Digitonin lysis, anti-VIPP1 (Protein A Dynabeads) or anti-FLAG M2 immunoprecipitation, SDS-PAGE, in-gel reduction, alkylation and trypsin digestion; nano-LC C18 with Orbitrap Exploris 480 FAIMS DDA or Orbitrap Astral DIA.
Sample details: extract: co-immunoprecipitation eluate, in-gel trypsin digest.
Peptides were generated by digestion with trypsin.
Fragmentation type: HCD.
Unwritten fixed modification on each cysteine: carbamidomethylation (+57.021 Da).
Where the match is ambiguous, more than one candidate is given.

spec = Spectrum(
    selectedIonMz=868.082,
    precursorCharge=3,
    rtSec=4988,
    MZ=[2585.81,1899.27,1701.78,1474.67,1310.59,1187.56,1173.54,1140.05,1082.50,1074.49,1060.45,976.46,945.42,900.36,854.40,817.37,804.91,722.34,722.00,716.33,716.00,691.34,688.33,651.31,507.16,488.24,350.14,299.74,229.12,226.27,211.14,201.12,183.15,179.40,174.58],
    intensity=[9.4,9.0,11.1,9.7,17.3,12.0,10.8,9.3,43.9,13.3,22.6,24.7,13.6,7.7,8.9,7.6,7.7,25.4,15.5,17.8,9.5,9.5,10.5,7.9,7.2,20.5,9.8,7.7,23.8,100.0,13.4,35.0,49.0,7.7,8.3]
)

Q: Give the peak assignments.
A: PI-CO internal = 183.15 | a2 = 201.12 | PI internal = 211.14 | b2 = 229.12 | PDH internal = 350.14 | y4 = 488.24 | y6 = 688.33 | PDHLDI internal = 691.34 | y7 = 817.37 | y8 = 945.42 | y16 2+ = 976.46 | y9 = 1060.45 | y18 2+ = 1082.50 | y10 = 1173.54 | y20 2+ = 1187.56 | y11 = 1310.59 | y14 = 1701.78

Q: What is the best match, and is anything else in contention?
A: EVPIPDHLDIYHLDQEAEPSER [0.99]

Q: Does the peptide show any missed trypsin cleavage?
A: No site was missed.

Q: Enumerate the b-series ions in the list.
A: b2.